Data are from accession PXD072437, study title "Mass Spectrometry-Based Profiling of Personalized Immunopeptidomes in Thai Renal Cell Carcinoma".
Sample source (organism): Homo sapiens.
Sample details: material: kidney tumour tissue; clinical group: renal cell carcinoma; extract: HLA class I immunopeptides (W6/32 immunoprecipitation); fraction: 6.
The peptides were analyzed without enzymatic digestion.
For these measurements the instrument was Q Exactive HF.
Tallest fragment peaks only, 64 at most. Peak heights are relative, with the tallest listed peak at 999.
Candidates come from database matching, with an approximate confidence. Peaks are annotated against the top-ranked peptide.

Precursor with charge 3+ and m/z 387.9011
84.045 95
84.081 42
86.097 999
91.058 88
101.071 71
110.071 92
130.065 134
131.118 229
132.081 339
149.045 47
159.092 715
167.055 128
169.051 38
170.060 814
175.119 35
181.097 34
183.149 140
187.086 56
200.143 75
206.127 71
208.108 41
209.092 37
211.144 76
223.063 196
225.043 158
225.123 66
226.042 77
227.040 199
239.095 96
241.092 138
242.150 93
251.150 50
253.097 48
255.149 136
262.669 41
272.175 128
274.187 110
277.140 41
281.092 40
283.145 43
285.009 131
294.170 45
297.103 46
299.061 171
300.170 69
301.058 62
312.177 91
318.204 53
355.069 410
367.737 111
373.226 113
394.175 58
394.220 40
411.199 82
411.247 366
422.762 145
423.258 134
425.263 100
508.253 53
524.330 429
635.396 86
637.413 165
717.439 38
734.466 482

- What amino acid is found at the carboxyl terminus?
  Valine, V.

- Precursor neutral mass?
  1160.681 Da, obtained as 3 × (m/z − 1.00728).

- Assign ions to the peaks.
  274.187 y2; 411.247 y3; 206.127 y3(2+); 524.330 y4; 262.669 y4(2+); 637.413 y5; 734.466 y6; 367.737 y6(2+); 300.170 b2; 394.220 y3-17; 717.439 y6-17; 411.199 b3-17; 508.253 b4-17; 272.175 a2; 183.149 PL-28 internal; 211.144 PL internal; 242.150 LQ internal; 251.150 LH internal; 84.045 Imm-Q-17; 86.097 Imm-L/I; 101.071 Imm-Q; 110.071 Imm-H; 159.092 Imm-W

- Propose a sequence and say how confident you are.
  WLQPLLHRV
Estimated confidence: confident, 99%

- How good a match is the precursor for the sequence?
  m/z (calc) = 387.9012; error = -0.3 ppm.